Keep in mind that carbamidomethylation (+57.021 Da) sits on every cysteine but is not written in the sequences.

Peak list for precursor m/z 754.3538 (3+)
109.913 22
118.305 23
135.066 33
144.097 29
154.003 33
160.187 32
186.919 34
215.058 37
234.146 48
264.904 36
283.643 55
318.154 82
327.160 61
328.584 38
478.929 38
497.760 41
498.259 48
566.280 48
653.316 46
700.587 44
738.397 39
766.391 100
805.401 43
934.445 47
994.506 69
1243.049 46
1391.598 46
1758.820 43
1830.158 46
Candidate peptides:
1) RSHNASIIDM(ox)GEESENQLSK: probable
Mods: oxidation on M10 | Error: +0.3 ppm | Explained intensity: 56% | Bonds covered: 7 of 19 | Species: Homo sapiens | Precursor neutral mass: 2260.040 Da
Peak identities:
234.146 y_2
805.401 y_7
934.445 y_8
566.280 b_5
283.643 b_5(2+)
653.316 b_6
327.160 b_6(2+)
766.391 b_7
994.506 b_9
497.760 b_9(2+)
318.154 b_6-H2O(2+)
738.397 a_7
498.259 b_9(2+) 13C

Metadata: Species sampled: Homo sapiens. Experimental condition: run type: fraction series; material: purified dynactin complex from brain; treatment: BS3 crosslinking; dose: 1.5 mM BS3; time: 2 hours crosslinking at 4 °C; extract: strong cation exchange crosslink enrichment; fraction: SCX fractions 22-23. Enzyme: trypsin. The mass spectrometer used for acquisition was Orbitrap Fusion Lumos.